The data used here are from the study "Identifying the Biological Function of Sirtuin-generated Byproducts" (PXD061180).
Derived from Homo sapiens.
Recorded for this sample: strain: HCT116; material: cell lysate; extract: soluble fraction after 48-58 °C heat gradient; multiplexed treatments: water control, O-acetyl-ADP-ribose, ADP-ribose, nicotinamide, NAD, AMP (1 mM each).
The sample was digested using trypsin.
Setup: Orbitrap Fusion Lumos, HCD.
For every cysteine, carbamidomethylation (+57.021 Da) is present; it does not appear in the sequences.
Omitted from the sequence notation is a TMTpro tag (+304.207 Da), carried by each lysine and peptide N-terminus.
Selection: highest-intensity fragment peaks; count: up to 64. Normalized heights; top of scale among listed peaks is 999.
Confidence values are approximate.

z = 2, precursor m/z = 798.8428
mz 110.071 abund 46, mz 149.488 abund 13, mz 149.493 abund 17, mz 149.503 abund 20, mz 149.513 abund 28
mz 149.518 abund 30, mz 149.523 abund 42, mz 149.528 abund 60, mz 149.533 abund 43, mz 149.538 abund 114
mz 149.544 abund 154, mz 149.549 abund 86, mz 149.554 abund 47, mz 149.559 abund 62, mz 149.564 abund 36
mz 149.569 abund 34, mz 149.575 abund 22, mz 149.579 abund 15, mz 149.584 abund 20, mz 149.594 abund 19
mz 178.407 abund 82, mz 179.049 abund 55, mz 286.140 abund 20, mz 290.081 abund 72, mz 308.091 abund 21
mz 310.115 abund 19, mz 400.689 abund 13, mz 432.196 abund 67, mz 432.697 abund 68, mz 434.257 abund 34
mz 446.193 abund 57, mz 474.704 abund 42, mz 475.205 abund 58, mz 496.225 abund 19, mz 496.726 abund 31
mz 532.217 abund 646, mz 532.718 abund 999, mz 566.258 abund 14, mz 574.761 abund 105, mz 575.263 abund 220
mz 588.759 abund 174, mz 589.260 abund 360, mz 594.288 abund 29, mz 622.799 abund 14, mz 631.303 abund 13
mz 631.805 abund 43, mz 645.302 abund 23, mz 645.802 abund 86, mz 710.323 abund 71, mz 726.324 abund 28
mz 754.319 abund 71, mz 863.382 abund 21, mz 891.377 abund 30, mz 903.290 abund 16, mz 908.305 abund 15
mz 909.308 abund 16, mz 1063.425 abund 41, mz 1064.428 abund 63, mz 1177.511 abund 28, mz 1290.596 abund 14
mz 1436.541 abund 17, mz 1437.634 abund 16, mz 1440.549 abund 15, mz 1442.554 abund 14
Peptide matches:
* ECCHGDLLEC (prob. 99%)
Mods: only the fixed ones | Monoisotopic mass: 1595.6703 Da | Mass error: +0.5 ppm | Backbone bonds with an ion: 9 of 9 | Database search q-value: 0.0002 | Peptide ends: one end was not made by the enzyme | Stretches of unproven order: none
Peak identities: 110.071: immonium H, 179.049: y1, 286.140: int. GDL, 290.081: y2-H2O, 308.091: y2, 310.115: int. HGD, 434.257: b1, 474.704: b5(2+), 532.217: b6(2+), 588.759: b7(2+), 594.288: b2, 645.302: b8(2+), 726.324: a3, 754.319: b3, 863.382: a4, 891.377: b4, 1063.425: b6